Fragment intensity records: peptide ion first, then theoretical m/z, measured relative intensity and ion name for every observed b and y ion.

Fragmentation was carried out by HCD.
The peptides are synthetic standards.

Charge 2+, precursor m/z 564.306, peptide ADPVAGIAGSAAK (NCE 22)
[
147.113		1 "y1"
187.071		2 "b2"
218.150		1 "y2"
284.124		3 "b3"
289.187		1 "y3"
376.219		1 "y4"
383.193		5 "b4"
422.748		1 "y10++"
433.241		3 "y5"
454.230		9 "b5"
471.274		100 "y11++"
504.278		4 "y6"
511.251		1 "b6"
528.788		2 "y12++"
617.362		1 "y7"
624.335		2 "b7"
674.383		10 "y8"
695.372		1 "b8"
745.420		10 "y9"
752.394		1 "b9"
839.426		1 "b10"
844.489		1 "y10"
910.463		1 "b11"
941.541		2 "y11"
981.500		1 "b12"
]

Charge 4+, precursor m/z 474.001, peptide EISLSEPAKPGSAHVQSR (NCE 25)
[
175.119		1 "y1"
243.134		5 "b2"
245.143		1 "y4++"
262.151		1 "y2"
313.498		1 "y9+++"
313.672		2 "y5++"
330.166		1 "b3"
349.191		1 "y6++"
356.197		1 "y10+++"
390.210		3 "y3"
392.707		1 "y7++"
412.227		47 "y12+++"
421.217		1 "y8++"
455.241		5 "y13+++"
469.744		13 "y9++"
484.251		98 "y14+++"
489.278		4 "y4"
521.946		27 "y15+++"
533.791		3 "y10++"
550.957		100 "y16+++"
569.310		2 "y11++"
588.651		1 "y17+++"
617.836		51 "y12++"
626.337		1 "y5"
682.357		3 "y13++"
697.374		1 "y6"
725.873		25 "y14++"
782.416		1 "y15++"
784.406		1 "y7"
825.932		1 "y16++"
841.427		1 "y8"
938.480		6 "y9"
]

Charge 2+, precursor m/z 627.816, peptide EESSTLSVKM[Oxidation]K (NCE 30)
[
147.113		30 "y1"
259.092		56 "b2"
294.148		36 "y2"
346.124		5 "b3"
411.741		11 "y7++"
422.243		41 "y3"
455.257		19 "y8++"
498.773		83 "y9++"
521.312		24 "y4"
563.295		22 "y10++"
608.344		100 "y5"
721.428		62 "y6"
822.475		47 "y7"
833.389		4 "b8"
909.507		34 "y8"
996.539		87 "y9"
1108.519		9 "b10"
]

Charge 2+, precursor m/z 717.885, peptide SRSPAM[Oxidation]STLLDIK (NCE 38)
[
147.113		96 "y1"
244.140		10 "b2"
260.197		100 "y2"
323.652		16 "b6++"
331.172		12 "b3"
375.224		21 "y3"
417.692		5 "b8++"
474.234		1 "b9++"
488.308		12 "y4"
499.262		18 "b5"
601.392		3 "y5"
646.298		16 "b6"
702.440		3 "y6"
733.330		6 "b7"
789.472		5 "y7"
834.377		26 "b8"
947.461		28 "b9"
1060.546		9 "b10"
1104.597		2 "y10"
1175.573		70 "b11"
1288.657		4 "b12"
]

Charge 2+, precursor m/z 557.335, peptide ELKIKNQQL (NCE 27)
[
132.102		10 "y1"
243.134		38 "b2"
260.160		21 "y2"
371.229		14 "b3"
388.219		10 "y3"
427.758		25 "b7++"
436.272		90 "y7++"
484.313		35 "b4"
491.788		44 "b8++"
492.814		49 "y8++"
502.262		17 "y4"
612.408		8 "b5"
630.357		65 "y5"
743.441		100 "y6"
854.509		28 "b7"
871.536		54 "y7"
]

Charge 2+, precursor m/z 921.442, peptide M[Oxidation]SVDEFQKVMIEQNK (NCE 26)
[
147.113		11 "y1"
235.075		15 "b2"
261.156		62 "y2"
334.143		30 "b3"
389.214		31 "y3"
449.170		26 "b4"
518.257		100 "y4"
631.341		26 "y5"
697.361		20 "y11++"
762.381		75 "y6"
848.389		17 "b14++"
853.340		17 "b7"
861.450		58 "y7"
989.545		27 "y8"
]

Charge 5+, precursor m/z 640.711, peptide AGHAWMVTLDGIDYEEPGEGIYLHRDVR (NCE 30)
[
129.066		6 "b2"
175.119		23 "y1"
228.130		7 "y5+++"
266.125		9 "b3"
274.187		81 "y2"
337.162		11 "b4"
427.703		7 "b8++"
471.253		36 "y12+++"
523.241		10 "b5"
564.817		19 "y9++"
629.339		16 "y10++"
654.282		23 "b6"
657.849		29 "y11++"
706.376		100 "y12++"
753.350		21 "b7"
770.897		21 "y13++"
835.418		21 "y14++"
854.398		14 "b8"
916.950		16 "y15++"
974.463		27 "y16++"
1043.501		3 "y27+++"
1059.516		4 "y18++"
1117.030		5 "y19++"
1139.530		13 "b11"
]

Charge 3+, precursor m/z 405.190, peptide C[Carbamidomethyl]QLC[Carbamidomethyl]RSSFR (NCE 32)
[
175.119		51 "y1"
289.096		8 "b2"
322.187		14 "y2"
326.680		11 "y5++"
406.695		60 "y6++"
409.219		13 "y3"
463.237		100 "y7++"
496.251		19 "y4"
527.267		43 "y8++"
]

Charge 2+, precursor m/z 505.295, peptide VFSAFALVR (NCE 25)
[
175.119		2 "y1"
247.144		28 "b2"
274.187		2 "y2"
303.192		1 "y5++"
334.176		5 "b3"
338.711		1 "y6++"
382.227		1 "y7++"
387.271		4 "y3"
405.213		2 "b4"
455.761		4 "y8++"
458.309		11 "y4"
552.282		1 "b5"
605.377		20 "y5"
623.319		1 "b6"
676.414		14 "y6"
736.403		1 "b7"
763.446		100 "y7"
910.515		11 "y8"
]